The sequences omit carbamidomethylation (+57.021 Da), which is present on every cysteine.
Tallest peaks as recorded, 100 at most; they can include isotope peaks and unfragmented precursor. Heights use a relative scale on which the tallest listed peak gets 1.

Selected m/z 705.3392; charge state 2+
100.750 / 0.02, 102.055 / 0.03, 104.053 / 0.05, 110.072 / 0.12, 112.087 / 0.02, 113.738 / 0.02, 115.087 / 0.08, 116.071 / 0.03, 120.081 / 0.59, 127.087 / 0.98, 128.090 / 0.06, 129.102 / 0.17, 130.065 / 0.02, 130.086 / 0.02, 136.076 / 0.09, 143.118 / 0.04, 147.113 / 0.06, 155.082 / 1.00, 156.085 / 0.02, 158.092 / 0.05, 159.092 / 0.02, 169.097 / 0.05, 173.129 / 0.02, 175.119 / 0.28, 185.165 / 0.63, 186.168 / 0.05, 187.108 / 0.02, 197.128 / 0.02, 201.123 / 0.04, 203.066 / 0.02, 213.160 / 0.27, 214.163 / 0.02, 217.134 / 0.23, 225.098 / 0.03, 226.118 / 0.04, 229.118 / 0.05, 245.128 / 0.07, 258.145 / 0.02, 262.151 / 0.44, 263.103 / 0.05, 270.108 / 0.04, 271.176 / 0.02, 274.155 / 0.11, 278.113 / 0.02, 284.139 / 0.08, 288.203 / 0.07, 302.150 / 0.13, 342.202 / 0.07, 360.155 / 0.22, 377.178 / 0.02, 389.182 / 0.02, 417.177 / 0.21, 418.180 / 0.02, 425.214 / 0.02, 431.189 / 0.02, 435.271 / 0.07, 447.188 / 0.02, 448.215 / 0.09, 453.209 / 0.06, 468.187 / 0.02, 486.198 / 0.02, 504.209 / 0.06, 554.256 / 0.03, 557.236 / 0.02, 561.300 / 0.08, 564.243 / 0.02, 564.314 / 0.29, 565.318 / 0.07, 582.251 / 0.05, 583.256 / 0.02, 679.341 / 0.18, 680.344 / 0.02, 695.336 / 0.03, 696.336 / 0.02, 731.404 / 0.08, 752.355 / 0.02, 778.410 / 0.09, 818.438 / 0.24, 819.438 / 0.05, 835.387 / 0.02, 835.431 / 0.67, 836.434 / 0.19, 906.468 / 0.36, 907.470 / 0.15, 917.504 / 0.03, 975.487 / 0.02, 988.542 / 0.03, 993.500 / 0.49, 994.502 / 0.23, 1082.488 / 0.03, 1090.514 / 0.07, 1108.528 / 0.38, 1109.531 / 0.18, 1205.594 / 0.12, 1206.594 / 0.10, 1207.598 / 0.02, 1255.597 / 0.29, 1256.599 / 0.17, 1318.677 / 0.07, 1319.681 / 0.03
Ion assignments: b2+ 155.08; a2+ 127.09; y7+ 835.43; Imm-F 120.08; y9+ 993.50; y10+ 1108.53; y8+ 906.47; y4+ 564.31; y11+ 1255.60; y1+ 175.12; y9+ M+1 994.50; int PF-CO 217.13; int PFD 360.16; b4+ 417.18; y7+ M+1 836.43; y5+ 679.34; y10+ M+1 1109.53; y11+ M+1 1256.60; y8+ M+1 907.47; b3+ 302.15; a3+ 274.16; y6+ 778.41; b3-H2O+ 284.14; int PF 245.13; y3+ 435.27; y4+ M+1 565.32; y10-H2O+ 1090.51; y2+ 288.20; b5+ 504.21; a2+ M+1 128.09; y1-NH3+ 158.09; int FD 263.10; Imm-E 102.06; b2+ M+1 156.09; Imm-R-NH3 112.09; b4+ M+1 418.18; b5-H2O+ 486.20; int PFDS 447.19; a4+ 389.18; y2-NH3+ 271.18; y9-H2O+ 975.49; int DS 203.07; y5+ M+1 680.34; b6-H2O+ 557.24
Assignment: GPFDSAGVDEFLR
Reliability: near certain
Formula: C63H92N16O21
Calculated monoisotopic mass: 1408.6623 Da
Share of listed intensity explained: 68%
Backbone bonds with an ion: 11 of 12
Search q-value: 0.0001
Order not fixed by the main ion series: G1-P2

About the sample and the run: Enzymatic digestion was performed using trypsin. Mass spectrometer: Q Exactive.